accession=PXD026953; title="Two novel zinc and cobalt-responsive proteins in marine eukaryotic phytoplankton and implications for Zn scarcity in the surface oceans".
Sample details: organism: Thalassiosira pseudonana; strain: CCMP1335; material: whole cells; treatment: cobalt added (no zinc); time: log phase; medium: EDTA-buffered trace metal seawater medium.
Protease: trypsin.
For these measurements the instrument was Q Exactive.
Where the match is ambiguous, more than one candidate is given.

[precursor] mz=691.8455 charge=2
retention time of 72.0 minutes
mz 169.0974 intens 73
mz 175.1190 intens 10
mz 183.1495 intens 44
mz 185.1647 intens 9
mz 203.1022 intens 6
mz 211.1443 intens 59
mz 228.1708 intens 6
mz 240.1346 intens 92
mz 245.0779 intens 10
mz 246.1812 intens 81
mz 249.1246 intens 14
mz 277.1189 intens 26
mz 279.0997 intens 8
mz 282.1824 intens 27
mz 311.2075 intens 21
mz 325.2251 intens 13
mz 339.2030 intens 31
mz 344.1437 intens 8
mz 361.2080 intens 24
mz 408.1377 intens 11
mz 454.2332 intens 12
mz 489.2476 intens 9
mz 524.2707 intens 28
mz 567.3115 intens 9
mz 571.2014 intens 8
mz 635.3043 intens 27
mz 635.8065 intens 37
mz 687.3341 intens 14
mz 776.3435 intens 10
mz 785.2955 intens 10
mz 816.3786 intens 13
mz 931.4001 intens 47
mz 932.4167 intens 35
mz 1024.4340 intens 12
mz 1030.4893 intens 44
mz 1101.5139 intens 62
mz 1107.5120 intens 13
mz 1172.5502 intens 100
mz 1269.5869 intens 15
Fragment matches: 246.1812: y2, 361.2080: y3, 524.2707: y4, 687.3341: y5, 816.3786: y6, 931.4001: y7, 1101.5139: y9, 1172.5502: y10, 1269.5869: y11, 635.3043: y11^2+, 211.1443: b2, 282.1824: b3, 567.3115: b6, 228.1708: y2-18, 183.1495: a2, 169.0974: internal PA, 240.1346: internal PAA, 245.0779: internal DE, 279.0997: internal YD, 339.2030: internal PAAV, 344.1437: internal VDE, 408.1377: internal DEY, 454.2332: internal PAAVD, 571.2014: internal DEYY, 635.8065: y11^2+ isotope
Likeliest peptide: LPAAVDEYYDVK (prob. 0.99)
Modifications: none
Elemental formula: C64H95N13O21
Theoretical neutral mass: 1381.6765 Da
Error: -0.1 ppm
Cleavages seen: 9 of 11
From protein: Uncharacterized protein (THAPSDRAFT_22547, B8C1S0)
Location: 102-113
Order not fixed by the main ion series: A4-V5, V11-K12